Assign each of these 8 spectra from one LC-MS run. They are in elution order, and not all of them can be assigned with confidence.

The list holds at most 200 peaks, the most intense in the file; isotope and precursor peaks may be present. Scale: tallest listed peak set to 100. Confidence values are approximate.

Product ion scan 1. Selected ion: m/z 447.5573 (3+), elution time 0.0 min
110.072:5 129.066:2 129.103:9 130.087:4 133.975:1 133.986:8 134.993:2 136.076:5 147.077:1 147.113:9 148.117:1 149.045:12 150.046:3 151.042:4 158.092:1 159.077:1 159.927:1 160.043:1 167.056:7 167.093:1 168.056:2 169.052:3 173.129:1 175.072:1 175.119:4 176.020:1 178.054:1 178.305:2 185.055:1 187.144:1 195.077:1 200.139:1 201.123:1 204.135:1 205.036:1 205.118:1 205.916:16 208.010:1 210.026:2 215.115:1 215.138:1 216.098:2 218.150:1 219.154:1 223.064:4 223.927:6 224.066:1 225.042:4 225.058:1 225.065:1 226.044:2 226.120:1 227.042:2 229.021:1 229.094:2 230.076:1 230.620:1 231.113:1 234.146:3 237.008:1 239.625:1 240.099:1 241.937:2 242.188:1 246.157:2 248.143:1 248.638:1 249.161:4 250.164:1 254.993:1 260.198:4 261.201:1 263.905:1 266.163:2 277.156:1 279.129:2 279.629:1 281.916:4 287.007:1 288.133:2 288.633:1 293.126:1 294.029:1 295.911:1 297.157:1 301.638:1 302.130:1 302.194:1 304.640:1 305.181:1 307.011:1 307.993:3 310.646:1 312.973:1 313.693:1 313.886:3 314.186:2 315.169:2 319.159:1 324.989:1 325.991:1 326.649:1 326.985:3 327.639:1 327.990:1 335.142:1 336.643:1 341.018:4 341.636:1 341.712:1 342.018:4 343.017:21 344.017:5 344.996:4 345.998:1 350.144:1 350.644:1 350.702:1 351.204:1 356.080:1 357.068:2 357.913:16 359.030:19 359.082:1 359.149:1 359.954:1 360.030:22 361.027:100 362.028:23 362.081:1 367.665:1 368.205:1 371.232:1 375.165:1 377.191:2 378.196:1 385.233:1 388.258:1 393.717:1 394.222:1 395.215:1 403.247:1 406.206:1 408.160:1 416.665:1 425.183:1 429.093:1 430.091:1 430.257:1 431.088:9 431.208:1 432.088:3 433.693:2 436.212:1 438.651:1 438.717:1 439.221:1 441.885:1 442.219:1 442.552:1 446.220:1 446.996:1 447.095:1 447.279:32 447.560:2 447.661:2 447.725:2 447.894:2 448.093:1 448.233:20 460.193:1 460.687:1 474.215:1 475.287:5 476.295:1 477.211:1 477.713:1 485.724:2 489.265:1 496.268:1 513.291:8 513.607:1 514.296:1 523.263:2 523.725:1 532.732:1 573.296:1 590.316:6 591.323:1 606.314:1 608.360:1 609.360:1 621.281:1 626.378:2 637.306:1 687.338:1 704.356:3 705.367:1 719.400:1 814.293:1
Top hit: HKEQNNDSQLK
ID confidence: 90%
Calculated monoisotopic mass: 1339.6480 Da | Matched intensity: 13% | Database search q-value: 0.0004 | Protein's organism: Homo sapiens
Fragment annotation: 147.113 [y1] | 260.198 [y2] | 388.258 [y3] | 475.287 [y4] | 590.316 [y5] | 704.356 [y6] | 266.163 [b2] | 523.263 [b4] | 637.306 [b5] | 319.159 [b5 2+] | 433.693 [b7 2+] | 477.211 [b8 2+] | 129.103 [y1-H2O] | 130.087 [y1-NH3] | 242.188 [y2-H2O] | 371.232 [y3-NH3] | 573.296 [y5-NH3] | 687.338 [y6-NH3] | 377.191 [b3-H2O] | 310.646 [b5-NH3 2+] | 367.665 [b6-NH3 2+] | 425.183 [b7-NH3 2+] | 532.732 [b9-NH3 2+] | 441.885 [parent-NH3 3+] | 447.560 [parent 3+] | 110.072 [imm. H] | 148.117 [y1 iso1] | 261.201 [y2 iso1] | 378.196 [b3-H2O iso1] | 442.219 [parent-NH3 3+ iso1] | 442.552 [parent-NH3 3+ iso2] | 447.894 [parent 3+ iso1] | 476.295 [y4 iso1] | 477.713 [b8 2+ iso1] | 591.323 [y5 iso1]

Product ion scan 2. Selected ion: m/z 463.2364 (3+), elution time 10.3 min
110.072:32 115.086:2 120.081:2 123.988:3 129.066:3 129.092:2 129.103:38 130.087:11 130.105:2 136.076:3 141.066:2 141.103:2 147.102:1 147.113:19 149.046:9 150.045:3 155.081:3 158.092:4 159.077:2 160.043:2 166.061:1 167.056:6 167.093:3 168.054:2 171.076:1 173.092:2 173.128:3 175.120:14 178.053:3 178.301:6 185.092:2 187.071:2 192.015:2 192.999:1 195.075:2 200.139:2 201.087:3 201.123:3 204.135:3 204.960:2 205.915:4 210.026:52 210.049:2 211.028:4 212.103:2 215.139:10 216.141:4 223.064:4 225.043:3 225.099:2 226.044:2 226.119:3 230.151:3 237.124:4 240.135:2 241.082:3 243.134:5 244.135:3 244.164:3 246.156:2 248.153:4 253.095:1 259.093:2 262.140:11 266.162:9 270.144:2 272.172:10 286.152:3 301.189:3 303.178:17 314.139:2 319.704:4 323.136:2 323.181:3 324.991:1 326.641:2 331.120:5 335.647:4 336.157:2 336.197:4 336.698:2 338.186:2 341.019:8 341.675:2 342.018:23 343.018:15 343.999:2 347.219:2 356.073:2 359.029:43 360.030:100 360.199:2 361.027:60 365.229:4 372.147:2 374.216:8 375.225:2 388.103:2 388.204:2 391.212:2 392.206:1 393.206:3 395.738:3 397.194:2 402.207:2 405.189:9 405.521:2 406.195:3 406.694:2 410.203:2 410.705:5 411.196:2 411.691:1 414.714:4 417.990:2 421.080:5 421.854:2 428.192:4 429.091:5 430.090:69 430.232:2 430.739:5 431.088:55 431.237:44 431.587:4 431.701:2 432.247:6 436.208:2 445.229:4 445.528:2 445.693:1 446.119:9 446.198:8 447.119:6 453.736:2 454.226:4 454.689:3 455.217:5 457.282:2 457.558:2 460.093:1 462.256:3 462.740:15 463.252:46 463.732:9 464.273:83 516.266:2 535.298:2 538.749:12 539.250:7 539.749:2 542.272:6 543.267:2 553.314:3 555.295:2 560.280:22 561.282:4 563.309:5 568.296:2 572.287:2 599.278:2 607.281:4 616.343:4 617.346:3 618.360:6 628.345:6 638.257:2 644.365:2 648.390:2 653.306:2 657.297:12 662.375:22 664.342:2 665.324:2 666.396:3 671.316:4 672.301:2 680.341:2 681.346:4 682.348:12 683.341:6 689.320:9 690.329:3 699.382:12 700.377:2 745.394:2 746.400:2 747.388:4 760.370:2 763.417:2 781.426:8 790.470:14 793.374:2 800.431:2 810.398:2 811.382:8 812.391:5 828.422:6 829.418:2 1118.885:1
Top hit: KKAEGGGAEEGAGAR
ID confidence: 99%
Calculated monoisotopic mass: 1386.6852 Da | Matched intensity: 16% | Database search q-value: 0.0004 | Protein's organism: Homo sapiens
Fragment annotation: 175.120 [y1] | 246.156 [y2] | 303.178 [y3] | 374.216 [y4] | 431.237 [y5] | 560.280 [y6] | 689.320 [y7] | 129.103 [b2 2+] | 457.282 [b4] | 628.345 [b7] | 699.382 [b8] | 828.422 [b9] | 414.714 [b9 2+] | 543.267 [b12 2+] | 158.092 [y1-NH3] | 286.152 [y3-NH3] | 542.272 [y6-H2O] | 671.316 [y7-H2O] | 672.301 [y7-NH3] | 336.157 [y7-H2O 2+] | 553.314 [b6-H2O] | 682.348 [b8-NH3] | 800.431 [a9] | 457.558 [parent-NH3 3+] | 561.282 [y6 iso1] | 690.329 [y7 iso1]

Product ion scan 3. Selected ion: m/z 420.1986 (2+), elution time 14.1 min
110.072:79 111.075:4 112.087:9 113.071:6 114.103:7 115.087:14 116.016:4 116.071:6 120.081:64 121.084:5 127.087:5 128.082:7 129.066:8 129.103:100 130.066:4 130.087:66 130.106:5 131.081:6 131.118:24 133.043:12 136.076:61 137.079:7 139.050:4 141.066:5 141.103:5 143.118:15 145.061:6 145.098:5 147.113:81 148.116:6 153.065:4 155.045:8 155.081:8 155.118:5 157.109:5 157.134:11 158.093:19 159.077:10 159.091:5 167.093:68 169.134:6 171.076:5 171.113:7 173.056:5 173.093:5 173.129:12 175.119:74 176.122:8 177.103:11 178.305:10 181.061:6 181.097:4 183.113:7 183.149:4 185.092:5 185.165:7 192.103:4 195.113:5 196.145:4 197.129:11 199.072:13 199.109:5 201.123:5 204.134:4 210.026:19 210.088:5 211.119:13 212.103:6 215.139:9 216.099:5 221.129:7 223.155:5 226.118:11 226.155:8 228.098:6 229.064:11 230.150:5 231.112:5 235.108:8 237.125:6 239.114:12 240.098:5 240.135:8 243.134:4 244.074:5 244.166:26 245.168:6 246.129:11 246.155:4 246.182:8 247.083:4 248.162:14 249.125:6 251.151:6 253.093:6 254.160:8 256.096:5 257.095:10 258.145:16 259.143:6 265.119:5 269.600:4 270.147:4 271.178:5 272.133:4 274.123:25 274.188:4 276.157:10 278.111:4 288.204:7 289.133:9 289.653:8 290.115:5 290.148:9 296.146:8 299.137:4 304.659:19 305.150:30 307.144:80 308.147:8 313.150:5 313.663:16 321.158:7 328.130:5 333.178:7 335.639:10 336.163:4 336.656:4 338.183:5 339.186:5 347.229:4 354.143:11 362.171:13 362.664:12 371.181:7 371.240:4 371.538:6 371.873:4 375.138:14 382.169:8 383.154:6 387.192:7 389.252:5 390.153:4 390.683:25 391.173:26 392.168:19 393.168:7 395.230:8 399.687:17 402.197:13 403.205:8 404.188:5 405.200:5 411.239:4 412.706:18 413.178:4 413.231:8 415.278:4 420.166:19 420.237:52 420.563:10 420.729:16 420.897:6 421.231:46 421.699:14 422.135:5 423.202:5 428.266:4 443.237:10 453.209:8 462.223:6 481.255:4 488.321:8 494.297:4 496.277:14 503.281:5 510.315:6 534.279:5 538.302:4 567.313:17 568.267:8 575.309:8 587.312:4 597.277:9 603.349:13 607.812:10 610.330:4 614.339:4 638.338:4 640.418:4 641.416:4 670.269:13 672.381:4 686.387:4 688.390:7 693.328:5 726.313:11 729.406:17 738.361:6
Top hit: LSGEDYR
ID confidence: 85%
Calculated monoisotopic mass: 838.3821 Da | Matched intensity: 12% | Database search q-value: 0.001
Fragment annotation: 175.119 [y1] | 338.183 [y2] | 453.209 [y3] | 726.313 [y6] | 201.123 [b2] | 258.145 [b3] | 387.192 [b4] | 157.109 [y1-H2O] | 158.093 [y1-NH3] | 321.158 [y2-NH3] | 183.113 [b2-H2O] | 240.135 [b3-H2O] | 173.129 [a2] | 230.150 [a3] | 112.087 [imm. R-NH3] | 136.076 [imm. Y] | 137.079 [imm. Y iso1] | 176.122 [y1 iso1]

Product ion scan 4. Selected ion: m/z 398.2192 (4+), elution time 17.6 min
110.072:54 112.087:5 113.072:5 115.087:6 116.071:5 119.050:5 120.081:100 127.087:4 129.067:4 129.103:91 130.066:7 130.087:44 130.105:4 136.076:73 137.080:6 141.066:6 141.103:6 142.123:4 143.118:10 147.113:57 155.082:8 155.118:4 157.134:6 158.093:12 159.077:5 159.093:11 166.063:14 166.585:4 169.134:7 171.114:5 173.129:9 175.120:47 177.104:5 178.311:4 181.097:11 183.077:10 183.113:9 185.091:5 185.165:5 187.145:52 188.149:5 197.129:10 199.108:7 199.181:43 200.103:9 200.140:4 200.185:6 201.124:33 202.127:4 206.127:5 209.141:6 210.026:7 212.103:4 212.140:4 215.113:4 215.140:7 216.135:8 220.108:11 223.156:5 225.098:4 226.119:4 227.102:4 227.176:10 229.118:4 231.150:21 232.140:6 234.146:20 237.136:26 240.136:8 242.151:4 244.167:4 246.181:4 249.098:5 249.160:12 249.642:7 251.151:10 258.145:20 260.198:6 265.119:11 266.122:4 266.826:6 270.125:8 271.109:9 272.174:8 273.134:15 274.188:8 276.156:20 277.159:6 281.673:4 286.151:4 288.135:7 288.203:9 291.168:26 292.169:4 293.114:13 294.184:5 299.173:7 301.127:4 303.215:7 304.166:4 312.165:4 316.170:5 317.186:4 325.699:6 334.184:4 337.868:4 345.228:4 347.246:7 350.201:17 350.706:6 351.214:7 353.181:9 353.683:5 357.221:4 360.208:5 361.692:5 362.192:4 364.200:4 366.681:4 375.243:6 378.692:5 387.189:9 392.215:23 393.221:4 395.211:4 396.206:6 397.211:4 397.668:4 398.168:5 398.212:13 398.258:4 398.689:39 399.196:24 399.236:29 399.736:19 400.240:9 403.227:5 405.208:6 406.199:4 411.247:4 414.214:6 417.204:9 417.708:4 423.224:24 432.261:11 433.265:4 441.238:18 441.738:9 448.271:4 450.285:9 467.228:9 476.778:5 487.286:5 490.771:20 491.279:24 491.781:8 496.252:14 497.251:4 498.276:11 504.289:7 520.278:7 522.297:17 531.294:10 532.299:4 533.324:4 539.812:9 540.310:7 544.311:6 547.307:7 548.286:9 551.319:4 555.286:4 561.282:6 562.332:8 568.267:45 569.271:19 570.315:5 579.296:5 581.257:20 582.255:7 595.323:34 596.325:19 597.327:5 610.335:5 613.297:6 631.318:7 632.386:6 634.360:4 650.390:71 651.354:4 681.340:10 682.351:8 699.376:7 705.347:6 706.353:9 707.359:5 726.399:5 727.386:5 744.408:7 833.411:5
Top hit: QLRDLHTLDSHVR
ID confidence: 55%
Fragment annotation: 175.120 [y1] | 274.188 [y2] | 411.247 [y3] | 206.127 [y3 2+] | 498.276 [y4] | 249.642 [y4 2+] | 613.297 [y5] | 726.399 [y6] | 414.214 [y7 2+] | 242.151 [b2] | 158.093 [y1-NH3] | 405.208 [y7-H2O 2+] | 496.252 [b4-NH3] | 699.376 [b12-H2O 2+] | 110.072 [imm. H] | 112.087 [imm. R-NH3] | 497.251 [b4-NH3 iso1]

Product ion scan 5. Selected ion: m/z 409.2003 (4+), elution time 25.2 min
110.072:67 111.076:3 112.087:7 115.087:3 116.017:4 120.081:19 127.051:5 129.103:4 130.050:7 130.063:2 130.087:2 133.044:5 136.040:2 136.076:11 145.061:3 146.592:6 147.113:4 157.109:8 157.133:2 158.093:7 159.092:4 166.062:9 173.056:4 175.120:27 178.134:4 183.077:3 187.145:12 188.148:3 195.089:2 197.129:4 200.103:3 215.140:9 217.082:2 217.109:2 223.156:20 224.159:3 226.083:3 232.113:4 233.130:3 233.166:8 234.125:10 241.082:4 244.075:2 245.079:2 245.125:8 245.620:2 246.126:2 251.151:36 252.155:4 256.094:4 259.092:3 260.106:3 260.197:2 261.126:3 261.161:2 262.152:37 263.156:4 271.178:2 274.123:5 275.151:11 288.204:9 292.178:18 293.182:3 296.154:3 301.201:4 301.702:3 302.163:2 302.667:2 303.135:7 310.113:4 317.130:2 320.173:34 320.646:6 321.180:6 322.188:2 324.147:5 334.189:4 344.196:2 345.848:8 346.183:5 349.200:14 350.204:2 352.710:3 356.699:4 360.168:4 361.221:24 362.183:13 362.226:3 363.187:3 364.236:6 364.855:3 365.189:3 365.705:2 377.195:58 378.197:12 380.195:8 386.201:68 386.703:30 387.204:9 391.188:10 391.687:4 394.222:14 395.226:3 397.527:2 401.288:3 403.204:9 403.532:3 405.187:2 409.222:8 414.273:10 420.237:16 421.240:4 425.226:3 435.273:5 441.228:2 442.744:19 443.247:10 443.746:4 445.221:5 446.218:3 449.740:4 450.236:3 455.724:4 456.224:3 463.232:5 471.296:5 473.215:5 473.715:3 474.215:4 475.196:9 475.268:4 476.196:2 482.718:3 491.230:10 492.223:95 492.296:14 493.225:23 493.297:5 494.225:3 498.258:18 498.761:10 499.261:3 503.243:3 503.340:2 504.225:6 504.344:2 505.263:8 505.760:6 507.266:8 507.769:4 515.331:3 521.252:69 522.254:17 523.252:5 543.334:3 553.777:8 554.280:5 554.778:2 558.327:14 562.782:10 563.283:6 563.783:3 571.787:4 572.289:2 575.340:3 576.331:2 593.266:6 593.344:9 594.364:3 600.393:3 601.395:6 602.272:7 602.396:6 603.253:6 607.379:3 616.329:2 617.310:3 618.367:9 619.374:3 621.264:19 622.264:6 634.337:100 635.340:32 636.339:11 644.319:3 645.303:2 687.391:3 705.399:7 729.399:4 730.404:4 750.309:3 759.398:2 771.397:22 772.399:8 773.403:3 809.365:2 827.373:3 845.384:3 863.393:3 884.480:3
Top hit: RYGDEELHLC[+57.0215]VSR
ID confidence: 99%
Calculated monoisotopic mass: 1632.7678 Da | Matched intensity: 67% | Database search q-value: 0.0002 | Protein's organism: Homo sapiens
Fragment annotation: 175.120 [y1] | 262.152 [y2] | 361.221 [y3] | 521.252 [y4] | 261.126 [y4 2+] | 634.337 [y5] | 771.397 [y6] | 386.201 [y6 2+] | 884.480 [y7] | 442.744 [y7 2+] | 507.266 [y8 2+] | 571.787 [y9 2+] | 320.173 [b2] | 377.195 [b3] | 492.223 [b4] | 621.264 [b5] | 750.309 [b6] | 863.393 [b7] | 157.109 [y1-H2O] | 158.093 [y1-NH3] | 245.125 [y2-NH3] | 344.196 [y3-NH3] | 503.243 [y4-H2O] | 504.225 [y4-NH3] | 616.329 [y5-H2O] | 617.310 [y5-NH3] | 498.258 [y8-H2O 2+] | 562.782 [y9-H2O 2+] | 302.163 [b2-H2O] | 360.168 [b3-NH3] | 475.196 [b4-NH3] | 603.253 [b5-H2O] | 845.384 [b7-H2O] | 292.178 [a2] | 349.200 [a3] | 593.266 [a5] | 145.061 [int. GD-CO] | 173.056 [int. GD] | 217.082 [int. DE-CO] | 223.156 [int. LH-CO] | 232.113 [int. C[+57.0215]V-CO] | 241.082 [int. EE-H2O] | 245.079 [int. DE] | 246.126 [int. LC[+57.0215]-CO] | 251.151 [int. LH] | 259.092 [int. EE] | 260.106 [int. C[+57.0215]V] | 274.123 [int. LC[+57.0215]] | 362.183 [int. ELH-H2O] | 364.236 [int. LHL] | 380.195 [int. ELH] | 110.072 [imm. H] | 112.087 [imm. R-NH3] | 133.044 [imm. C(cam)] | 136.076 [imm. Y] | 111.076 [imm. H iso1] | 224.159 [int. LH-CO iso1] | 252.155 [int. LH iso1] | 263.156 [y2 iso1] | 293.182 [a2 iso1] | 350.204 [a3 iso1] | 362.226 [y3 iso1] | 363.187 [int. ELH-H2O iso1] | 378.197 [b3 iso1] | 386.703 [y6 2+ iso1] | 387.204 [y6 2+ iso2] | 443.247 [y7 2+ iso1] | 443.746 [y7 2+ iso2] | 476.196 [b4-NH3 iso1] | 493.225 [b4 iso1] | 494.225 [b4 iso2] | 498.761 [y8-H2O 2+ iso1] | 499.261 [y8-H2O 2+ iso2] | 507.769 [y8 2+ iso1] | 522.254 [y4 iso1] | 563.283 [y9-H2O 2+ iso1] | 563.783 [y9-H2O 2+ iso2] | 572.289 [y9 2+ iso1] | 622.264 [b5 iso1] | 635.340 [y5 iso1] | 636.339 [y5 iso2] | 772.399 [y6 iso1] | 773.403 [y6 iso2]

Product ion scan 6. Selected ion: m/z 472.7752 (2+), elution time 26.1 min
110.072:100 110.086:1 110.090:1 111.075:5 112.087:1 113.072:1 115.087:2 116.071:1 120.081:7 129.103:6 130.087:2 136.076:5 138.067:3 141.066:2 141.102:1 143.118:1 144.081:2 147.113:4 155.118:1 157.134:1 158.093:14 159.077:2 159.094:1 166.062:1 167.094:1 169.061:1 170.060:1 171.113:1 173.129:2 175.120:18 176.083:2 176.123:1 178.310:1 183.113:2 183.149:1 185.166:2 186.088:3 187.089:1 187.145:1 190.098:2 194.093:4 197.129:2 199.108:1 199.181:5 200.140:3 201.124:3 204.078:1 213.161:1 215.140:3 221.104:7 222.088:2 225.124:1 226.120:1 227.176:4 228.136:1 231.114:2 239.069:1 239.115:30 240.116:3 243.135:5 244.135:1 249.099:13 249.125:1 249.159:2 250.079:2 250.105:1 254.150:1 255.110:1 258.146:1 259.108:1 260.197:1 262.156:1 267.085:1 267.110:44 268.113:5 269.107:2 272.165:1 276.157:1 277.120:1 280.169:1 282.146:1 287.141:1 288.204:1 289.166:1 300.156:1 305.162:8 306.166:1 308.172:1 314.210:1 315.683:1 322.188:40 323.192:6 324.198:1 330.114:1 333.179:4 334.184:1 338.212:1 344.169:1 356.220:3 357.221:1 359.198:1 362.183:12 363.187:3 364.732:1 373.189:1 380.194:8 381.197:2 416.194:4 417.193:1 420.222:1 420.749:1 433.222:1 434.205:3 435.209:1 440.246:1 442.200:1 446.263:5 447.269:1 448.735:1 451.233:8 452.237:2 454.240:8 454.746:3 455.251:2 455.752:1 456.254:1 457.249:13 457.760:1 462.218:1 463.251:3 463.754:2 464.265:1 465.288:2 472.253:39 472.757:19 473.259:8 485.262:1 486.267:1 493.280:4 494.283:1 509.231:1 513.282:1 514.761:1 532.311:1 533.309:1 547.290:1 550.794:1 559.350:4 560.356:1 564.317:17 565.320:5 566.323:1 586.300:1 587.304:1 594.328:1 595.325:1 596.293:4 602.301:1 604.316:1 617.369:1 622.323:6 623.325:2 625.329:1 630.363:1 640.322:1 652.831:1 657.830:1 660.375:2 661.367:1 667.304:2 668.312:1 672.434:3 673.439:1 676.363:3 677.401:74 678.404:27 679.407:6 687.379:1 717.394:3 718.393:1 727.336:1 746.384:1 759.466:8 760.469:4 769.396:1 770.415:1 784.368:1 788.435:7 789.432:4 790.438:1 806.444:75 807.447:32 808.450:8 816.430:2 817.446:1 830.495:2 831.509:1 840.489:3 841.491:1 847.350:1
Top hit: NASLLLGEK
ID confidence: 90%
Calculated monoisotopic mass: 943.5338 Da | Matched intensity: 7% | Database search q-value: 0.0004 | Protein's organism: Homo sapiens
Fragment annotation: 147.113 [y1] | 276.157 [y2] | 333.179 [y3] | 446.263 [y4] | 559.350 [y5] | 672.434 [y6] | 759.466 [y7] | 830.495 [y8] | 186.088 [b2] | 129.103 [y1-H2O] | 130.087 [y1-NH3] | 258.146 [y2-H2O] | 169.061 [b2-NH3] | 255.110 [b3-H2O] | 158.093 [a2] | 464.265 [parent-NH3 2+] | 334.184 [y3 iso1] | 447.269 [y4 iso1] | 560.356 [y5 iso1] | 673.439 [y6 iso1] | 760.469 [y7 iso1]

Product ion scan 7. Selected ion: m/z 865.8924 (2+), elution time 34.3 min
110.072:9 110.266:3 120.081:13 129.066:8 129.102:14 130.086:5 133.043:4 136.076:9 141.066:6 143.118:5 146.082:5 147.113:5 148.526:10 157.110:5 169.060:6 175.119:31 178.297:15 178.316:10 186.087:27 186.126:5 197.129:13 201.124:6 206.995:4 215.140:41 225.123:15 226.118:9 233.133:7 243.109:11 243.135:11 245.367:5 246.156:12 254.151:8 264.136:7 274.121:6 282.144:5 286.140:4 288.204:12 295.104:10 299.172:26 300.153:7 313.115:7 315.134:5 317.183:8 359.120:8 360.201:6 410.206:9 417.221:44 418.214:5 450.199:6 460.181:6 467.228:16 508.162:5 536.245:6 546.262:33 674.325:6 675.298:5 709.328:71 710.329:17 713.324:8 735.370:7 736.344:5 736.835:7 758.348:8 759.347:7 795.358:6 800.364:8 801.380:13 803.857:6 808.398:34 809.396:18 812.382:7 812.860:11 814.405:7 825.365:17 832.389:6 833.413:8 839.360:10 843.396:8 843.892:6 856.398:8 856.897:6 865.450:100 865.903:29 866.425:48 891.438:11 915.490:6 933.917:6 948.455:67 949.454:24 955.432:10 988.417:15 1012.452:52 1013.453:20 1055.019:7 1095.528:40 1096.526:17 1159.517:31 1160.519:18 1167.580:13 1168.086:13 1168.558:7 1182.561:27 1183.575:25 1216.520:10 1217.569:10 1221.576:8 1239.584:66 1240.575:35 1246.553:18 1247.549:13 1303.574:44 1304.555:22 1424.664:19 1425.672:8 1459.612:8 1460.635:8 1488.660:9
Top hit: ELGQGSFGM[+15.9949]VYEGNAR
ID confidence: 99%
Calculated monoisotopic mass: 1729.7730 Da | Matched intensity: 54% | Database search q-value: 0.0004 | Protein's organism: Homo sapiens
Fragment annotation: 175.119 [y1] | 246.156 [y2] | 360.201 [y3] | 417.221 [y4] | 546.262 [y5] | 709.328 [y6] | 808.398 [y7] | 955.432 [y8] | 1012.452 [y9] | 1159.517 [y10] | 1246.553 [y11] | 1303.574 [y12] | 1488.660 [y14] | 801.380 [y15 2+] | 243.135 [b2] | 300.153 [b3] | 157.110 [y1-H2O] | 891.438 [y8-CH4SO] | 948.455 [y9-CH4SO] | 1095.528 [y10-CH4SO] | 1182.561 [y11-CH4SO] | 1239.584 [y12-CH4SO] | 1424.664 [y14-CH4SO] | 225.123 [b2-H2O] | 282.144 [b3-H2O] | 410.206 [b4-H2O] | 467.228 [b5-H2O] | 758.348 [b8-H2O] | 215.140 [a2] | 243.109 [int. GQG] | 299.172 [int. LGQ] | 120.081 [imm. F] | 136.076 [imm. Y] | 710.329 [y6 iso1] | 759.347 [b8-H2O iso1] | 809.396 [y7 iso1] | 949.454 [y9-CH4SO iso1] | 1013.453 [y9 iso1] | 1096.526 [y10-CH4SO iso1] | 1160.519 [y10 iso1] | 1247.549 [y11 iso1] | 1425.672 [y14-CH4SO iso1]

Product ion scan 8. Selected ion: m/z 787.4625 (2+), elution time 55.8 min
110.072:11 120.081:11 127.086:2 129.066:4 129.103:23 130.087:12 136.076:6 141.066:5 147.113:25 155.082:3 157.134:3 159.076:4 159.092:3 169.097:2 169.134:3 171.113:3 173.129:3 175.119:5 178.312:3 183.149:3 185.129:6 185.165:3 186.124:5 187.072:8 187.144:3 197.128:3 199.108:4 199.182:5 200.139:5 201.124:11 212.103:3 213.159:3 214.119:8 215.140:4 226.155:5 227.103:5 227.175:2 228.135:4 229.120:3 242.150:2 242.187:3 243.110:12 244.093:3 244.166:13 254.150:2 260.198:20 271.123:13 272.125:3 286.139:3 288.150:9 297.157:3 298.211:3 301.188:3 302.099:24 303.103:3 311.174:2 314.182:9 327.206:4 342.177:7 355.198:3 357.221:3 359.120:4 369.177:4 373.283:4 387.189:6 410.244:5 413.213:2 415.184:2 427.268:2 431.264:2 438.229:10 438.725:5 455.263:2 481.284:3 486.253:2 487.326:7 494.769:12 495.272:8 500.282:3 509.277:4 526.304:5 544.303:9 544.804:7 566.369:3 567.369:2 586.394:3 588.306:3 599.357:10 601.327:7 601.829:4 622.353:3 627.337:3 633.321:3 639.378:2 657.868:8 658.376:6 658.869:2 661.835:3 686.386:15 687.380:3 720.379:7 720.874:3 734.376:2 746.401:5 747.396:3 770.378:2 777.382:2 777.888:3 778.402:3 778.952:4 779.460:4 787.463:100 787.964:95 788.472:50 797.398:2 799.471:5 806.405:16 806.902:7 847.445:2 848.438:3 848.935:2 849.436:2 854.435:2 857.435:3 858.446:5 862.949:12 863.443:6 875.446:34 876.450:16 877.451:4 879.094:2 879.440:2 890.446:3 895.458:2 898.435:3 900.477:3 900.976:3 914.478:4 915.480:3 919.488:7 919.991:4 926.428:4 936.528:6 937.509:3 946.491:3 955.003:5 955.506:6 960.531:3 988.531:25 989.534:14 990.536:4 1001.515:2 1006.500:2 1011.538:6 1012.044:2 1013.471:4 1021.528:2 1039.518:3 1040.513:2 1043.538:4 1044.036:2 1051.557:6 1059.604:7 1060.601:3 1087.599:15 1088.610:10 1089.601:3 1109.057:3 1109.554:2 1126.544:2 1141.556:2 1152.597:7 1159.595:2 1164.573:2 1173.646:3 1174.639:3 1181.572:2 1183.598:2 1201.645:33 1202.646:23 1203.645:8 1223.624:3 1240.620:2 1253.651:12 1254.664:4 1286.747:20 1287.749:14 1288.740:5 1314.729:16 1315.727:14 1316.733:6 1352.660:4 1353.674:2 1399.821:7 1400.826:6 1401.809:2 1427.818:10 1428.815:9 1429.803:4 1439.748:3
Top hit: MRPTFLEIVNLLK
ID confidence: 99%
Calculated monoisotopic mass: 1572.9062 Da | Matched intensity: 56% | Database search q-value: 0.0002 | Protein's organism: Homo sapiens
Fragment annotation: 147.113 [y1] | 260.198 [y2] | 373.283 [y3] | 487.326 [y4] | 586.394 [y5] | 288.150 [b2] | 486.253 [b4] | 633.321 [b5] | 746.401 [b6] | 875.446 [b7] | 438.229 [b7 2+] | 988.531 [b8] | 494.769 [b8 2+] | 1087.599 [b9] | 544.303 [b9 2+] | 1201.645 [b10] | 601.327 [b10 2+] | 1314.729 [b11] | 657.868 [b11 2+] | 1427.818 [b12] | 129.103 [y1-H2O] | 130.087 [y1-NH3] | 242.187 [y2-H2O] | 271.123 [b2-NH3] | 857.435 [b7-H2O] | 960.531 [a8] | 1059.604 [a9] | 1173.646 [a10] | 1399.821 [a12] | 778.952 [parent-NH3 2+] | 787.463 [parent 2+] | 171.113 [int. PT-CO] | 185.165 [int. IV-CO] | 186.124 [int. VN-CO] | 199.108 [int. PT] | 199.182 [int. LL-CO] | 200.139 [int. NL-CO] | 213.159 [int. IV] | 214.119 [int. VN] | 227.175 [int. LL] | 228.135 [int. NL] | 588.306 [int. PTFLE] | 120.081 [imm. F] | 272.125 [b2-NH3 iso1] | 495.272 [b8 2+ iso1] | 544.804 [b9 2+ iso1] | 601.829 [b10 2+ iso1] | 779.460 [parent-NH3 2+ iso1] | 787.964 [parent 2+ iso1] | 788.472 [parent 2+ iso2] | 876.450 [b7 iso1] | 877.451 [b7 iso2] | 989.534 [b8 iso1] | 990.536 [b8 iso2] | 1060.601 [a9 iso1] | 1088.610 [b9 iso1] | 1202.646 [b10 iso1] | 1203.645 [b10 iso2] | 1315.727 [b11 iso1] | 1316.733 [b11 iso2] | 1400.826 [a12 iso1] | 1428.815 [b12 iso1]

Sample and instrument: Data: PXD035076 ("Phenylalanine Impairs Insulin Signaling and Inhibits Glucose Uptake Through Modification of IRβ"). Taxon: Homo sapiens. The study asks whether phenylalanine impairs insulin signalling by modifying the insulin receptor. FLAG-tagged insulin receptor was expressed in HepG2 cells grown without or with methyl-phenylalanine, immunoprecipitated and analysed by LC-MS/MS to detect phenylalanylation of lysine 1057/1079 of the receptor beta chain. Sample conditions: strain: HepG2; material: cells; genotype: ectopic expression of FLAG-tagged insulin receptor; extract: anti-FLAG immunoprecipitation of insulin receptor, on-bead trypsin digest. The sample was digested using trypsin. For these measurements the instrument was Orbitrap Fusion Lumos and fragmentation was done by HCD.